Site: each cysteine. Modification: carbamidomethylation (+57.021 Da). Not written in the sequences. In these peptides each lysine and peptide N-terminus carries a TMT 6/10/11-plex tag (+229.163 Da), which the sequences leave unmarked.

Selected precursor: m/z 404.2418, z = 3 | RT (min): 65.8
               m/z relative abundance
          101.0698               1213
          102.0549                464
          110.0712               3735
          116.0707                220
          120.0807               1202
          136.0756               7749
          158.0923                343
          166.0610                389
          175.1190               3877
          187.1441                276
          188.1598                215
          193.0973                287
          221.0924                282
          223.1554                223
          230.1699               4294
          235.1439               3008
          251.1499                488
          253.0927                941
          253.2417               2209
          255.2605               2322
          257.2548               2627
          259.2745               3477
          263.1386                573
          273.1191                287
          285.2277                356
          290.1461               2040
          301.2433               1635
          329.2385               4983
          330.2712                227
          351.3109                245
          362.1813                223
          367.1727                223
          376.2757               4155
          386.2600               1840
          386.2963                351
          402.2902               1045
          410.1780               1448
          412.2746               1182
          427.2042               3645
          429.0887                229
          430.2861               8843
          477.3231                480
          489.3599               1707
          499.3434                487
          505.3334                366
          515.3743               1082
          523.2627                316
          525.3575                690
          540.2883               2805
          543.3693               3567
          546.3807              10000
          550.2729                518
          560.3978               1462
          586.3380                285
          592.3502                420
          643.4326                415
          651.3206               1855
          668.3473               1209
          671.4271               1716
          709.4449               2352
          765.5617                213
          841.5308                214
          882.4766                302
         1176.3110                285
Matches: {"VTLQIHDR": "high"}
Elemental formula: C50[13C]4H92N15[15N]O15
Calculated mass: 1209.7033 Da
Error: +0.3 ppm
Intensity explained: 51%
Bond coverage: 7 of 7
Fragment matches:
  101.0698 imm(Q)
  110.0712 imm(H)
  158.0923 y1-NH3
  175.1190 y1
  223.1554 internal-IH-CO
  230.1699 tag ion
  251.1499 internal-IH
  253.0927 internal-HD
  273.1191 y2-NH3
  290.1461 y2
  301.2433 a1
  329.2385 b1
  402.2902 a2
  410.1780 y3-NH3
  412.2746 b2-H2O
  427.2042 y3
  430.2861 b2
  515.3743 a3
  523.2627 y4-NH3
  525.3575 b3-H2O
  540.2883 y4
  543.3693 b3
  643.4326 a4
  651.3206 y5-NH3
  668.3473 y5
  671.4271 b4
  882.4766 y7

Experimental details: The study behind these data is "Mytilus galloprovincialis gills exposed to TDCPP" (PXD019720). The biological material was derived from Mytilus galloprovincialis. Sample conditions: run type: fraction series; material: gills; mixed conditions: control, solvent control (acetone) and TDCPP 10 µg/L at 7 and 28 days; extract: high pH reversed-phase peptide fraction; fraction: fraction 5. Protease for the digest: trypsin. Measurements were performed with LTQ Orbitrap Elite as the instrument.